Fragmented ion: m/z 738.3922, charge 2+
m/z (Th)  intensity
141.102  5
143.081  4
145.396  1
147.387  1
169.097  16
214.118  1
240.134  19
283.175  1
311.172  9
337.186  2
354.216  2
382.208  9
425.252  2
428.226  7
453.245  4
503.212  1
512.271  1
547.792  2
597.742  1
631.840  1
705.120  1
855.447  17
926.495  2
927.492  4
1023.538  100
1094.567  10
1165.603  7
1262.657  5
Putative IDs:
  AAAPAAPAPTAAWGPR, strong
Modified residues: none; Molecular formula: C67H102N20O18; Calculated mass: 1474.7681 Da; Precursor error: +1.2 ppm; Intensity explained: 96%; Bond coverage: 7 of 15; Protein: Vigilin-like (LOC113506981, A0A7E5WZK8); Species: Trichoplusia ni
Assignments: int. AP-CO = 141.102, b2 = 143.081, int. AP = 169.097, b3 = 214.118, int. AAP = 240.134, a4 = 283.175, b4 = 311.172, int. PAAP = 337.186, a5 = 354.216, b5 = 382.208, a6 = 425.252, y8²⁺ = 428.226, b6 = 453.245, y10²⁺ = 512.271, y11²⁺ = 547.792, y13²⁺ = 631.840, y8 = 855.447, y9 = 926.495, y10 = 1023.538, y11 = 1094.567, y12 = 1165.603, y13 = 1262.657

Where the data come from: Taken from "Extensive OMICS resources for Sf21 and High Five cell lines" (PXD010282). Organisms in this study: Spodoptera frugiperda and Trichoplusia ni. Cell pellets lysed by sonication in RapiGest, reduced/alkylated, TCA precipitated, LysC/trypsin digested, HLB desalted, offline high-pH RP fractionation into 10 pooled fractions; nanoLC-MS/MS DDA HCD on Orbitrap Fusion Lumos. Conditions of this sample: strain: High Five; material: cells; extract: tryptic peptides, high pH reversed-phase prefractionated; method: MaxQuant Andromeda peak list, HCD FTMS. Protease for the digest: trypsin. Multiply charged fragments may be listed at their singly charged m/z, since the data were charge-deconvoluted.